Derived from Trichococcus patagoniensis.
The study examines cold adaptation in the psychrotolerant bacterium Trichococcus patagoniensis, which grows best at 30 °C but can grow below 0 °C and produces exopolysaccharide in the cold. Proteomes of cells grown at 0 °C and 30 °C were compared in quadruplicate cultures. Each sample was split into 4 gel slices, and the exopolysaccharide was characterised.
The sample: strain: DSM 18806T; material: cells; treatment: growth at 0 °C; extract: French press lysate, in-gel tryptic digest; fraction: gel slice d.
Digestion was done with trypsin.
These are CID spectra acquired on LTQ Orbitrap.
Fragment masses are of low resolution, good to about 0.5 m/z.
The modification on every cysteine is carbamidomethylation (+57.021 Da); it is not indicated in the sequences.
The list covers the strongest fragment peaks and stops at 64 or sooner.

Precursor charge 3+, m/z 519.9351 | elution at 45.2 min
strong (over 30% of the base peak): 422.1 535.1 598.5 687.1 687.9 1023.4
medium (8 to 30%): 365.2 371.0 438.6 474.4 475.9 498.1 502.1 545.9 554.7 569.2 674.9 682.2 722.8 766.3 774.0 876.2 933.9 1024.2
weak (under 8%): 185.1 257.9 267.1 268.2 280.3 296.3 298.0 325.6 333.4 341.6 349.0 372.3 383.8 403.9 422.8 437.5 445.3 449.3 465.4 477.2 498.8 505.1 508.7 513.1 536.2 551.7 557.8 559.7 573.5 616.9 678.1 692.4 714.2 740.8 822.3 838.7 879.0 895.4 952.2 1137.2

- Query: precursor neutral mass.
  The expression (m/z − 1.00728) × 3 evaluates to 1556.783 Da.

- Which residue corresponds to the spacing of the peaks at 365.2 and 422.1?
  That is a gap of 56.9, so it matches glycine (G) (residue mass 57.0).

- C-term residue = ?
  K, lysine.

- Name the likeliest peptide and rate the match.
  LAWKDFDFLGAM(+15.99)K, 0.99

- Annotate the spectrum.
  b2 = 185.1, y6(2+) = 341.6, y3 = 365.2, b3 = 371.0, y4 = 422.1, b7(2+) = 438.6, y5 = 535.1, y5 13C = 536.2, b9(2+) = 569.2, y6 = 682.2, y11(2+) = 687.1, y12(2+) = 722.8, b7 = 876.2, b8 = 1023.4, b8 13C = 1024.2

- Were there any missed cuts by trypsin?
  The peptide has 1, after K4.